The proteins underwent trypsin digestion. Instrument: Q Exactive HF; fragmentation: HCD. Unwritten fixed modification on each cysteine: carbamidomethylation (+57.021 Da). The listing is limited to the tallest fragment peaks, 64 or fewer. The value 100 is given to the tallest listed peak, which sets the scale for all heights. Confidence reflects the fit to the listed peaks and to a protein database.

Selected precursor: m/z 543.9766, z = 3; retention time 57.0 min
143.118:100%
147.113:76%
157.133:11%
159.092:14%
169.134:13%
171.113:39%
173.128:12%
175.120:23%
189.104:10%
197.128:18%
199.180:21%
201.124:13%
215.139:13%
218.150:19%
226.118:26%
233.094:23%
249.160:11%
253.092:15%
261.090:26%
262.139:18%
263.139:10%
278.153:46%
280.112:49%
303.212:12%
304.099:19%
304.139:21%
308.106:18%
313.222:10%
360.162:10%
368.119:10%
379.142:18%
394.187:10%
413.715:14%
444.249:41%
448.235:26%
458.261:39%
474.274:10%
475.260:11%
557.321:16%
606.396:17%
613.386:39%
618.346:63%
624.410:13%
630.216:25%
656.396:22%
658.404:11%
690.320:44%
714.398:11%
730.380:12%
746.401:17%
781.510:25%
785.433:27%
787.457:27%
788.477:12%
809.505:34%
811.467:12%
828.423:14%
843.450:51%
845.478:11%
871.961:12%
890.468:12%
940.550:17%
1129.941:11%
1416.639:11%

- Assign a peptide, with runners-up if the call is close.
  KLAPITYPQGLAMAR
Certainty: 99%

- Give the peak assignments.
  618.346 -> y6, 843.450 -> y8, 787.457 -> b7, 448.235 -> y4, 175.120 -> y1, 197.128 -> b4-NH3++, 746.401 -> y7, 606.396 -> b6-H2O, 413.715 -> y8-NH3++, 624.410 -> b6, 475.260 -> internal-PITY, 189.104 -> y3++, 313.222 -> b3

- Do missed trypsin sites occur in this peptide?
  Yes; the enzyme missed 1, after K1.